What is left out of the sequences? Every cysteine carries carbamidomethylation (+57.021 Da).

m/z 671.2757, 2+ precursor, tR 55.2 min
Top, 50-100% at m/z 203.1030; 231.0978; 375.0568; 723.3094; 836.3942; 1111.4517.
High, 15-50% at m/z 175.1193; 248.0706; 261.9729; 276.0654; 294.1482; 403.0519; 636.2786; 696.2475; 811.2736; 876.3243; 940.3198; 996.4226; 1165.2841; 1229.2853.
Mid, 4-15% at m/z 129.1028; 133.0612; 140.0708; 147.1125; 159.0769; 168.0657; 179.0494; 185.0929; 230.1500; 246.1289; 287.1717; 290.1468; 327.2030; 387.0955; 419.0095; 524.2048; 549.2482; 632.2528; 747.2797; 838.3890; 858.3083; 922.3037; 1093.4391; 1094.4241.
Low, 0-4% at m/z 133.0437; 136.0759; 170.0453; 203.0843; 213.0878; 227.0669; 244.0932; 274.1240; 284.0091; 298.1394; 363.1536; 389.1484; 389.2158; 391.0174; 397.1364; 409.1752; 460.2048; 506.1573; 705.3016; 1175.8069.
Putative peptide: TEN(+0.98)CLSSCVDR
Reliability: confident, 99%
Calculated monoisotopic mass: 1340.5337 Da
Error: +2.4 ppm
Backbone bonds with an ion: 9 of 10
Peak assignments: imm. C(cam) 133.0437, y1 175.1193, a2 203.1030, b2-18 213.0878, b2 231.0978, int. CL-28 246.1289, int. SC 248.0706, int. CL 274.1240, int. N(+0.98)C 276.0654, y2 290.1468, int. N(+0.98)CL 389.1484, y3 389.2158, b4 506.1573, y4 549.2482, y5 636.2786, y6-18 705.3016, y6 723.3094, y7 836.3942, y8 996.4226, y9-18 1093.4391, y9-17 1094.4241, y9 1111.4517

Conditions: The sample under study is from Homo sapiens. Sample conditions: strain: HEK293T; material: cells; method: Q Exactive, data-dependent MS/MS. The enzyme used for digestion was trypsin. Fragmentation = HCD.